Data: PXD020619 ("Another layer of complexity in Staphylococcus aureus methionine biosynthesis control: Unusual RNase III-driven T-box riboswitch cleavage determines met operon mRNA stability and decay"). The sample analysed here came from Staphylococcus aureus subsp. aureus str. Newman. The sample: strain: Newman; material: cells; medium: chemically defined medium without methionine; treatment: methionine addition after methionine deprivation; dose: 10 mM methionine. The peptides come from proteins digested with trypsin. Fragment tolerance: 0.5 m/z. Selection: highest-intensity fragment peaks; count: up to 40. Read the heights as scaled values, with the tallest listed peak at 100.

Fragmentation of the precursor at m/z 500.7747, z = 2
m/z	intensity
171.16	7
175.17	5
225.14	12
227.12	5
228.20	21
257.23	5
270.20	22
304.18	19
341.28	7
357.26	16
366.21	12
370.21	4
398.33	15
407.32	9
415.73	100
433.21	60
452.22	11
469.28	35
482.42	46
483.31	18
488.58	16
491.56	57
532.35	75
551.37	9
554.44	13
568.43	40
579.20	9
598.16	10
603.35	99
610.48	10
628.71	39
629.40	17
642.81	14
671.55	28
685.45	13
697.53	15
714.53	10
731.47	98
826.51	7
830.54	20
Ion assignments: 175.17 y1; 304.18 y2; 433.21 y3; 532.35 y4; 603.35 y5; 731.47 y6; 366.21 y6²⁺; 830.54 y7; 415.73 y7²⁺; 171.16 b2; 270.20 b3; 398.33 b4; 469.28 b5; 568.43 b6; 697.53 b7; 826.51 b8; 357.26 y6-H2O²⁺; 452.22 b5-NH3; 551.37 b6-NH3; 491.56 parent-H2O²⁺
Best candidate: GLVQAVEER
Assignment confidence: 0.99
Competing matches: none close
Modifications: none | Theoretical neutral mass: 999.5349 Da | Mass error: -0.1 ppm | Matched intensity: 70% | Bond coverage: 7 of 8 | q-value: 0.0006 | Taxon: Staphylococcus aureus | Precursor neutral mass: 999.535 Da | Order not shown by the fragments: G1-L2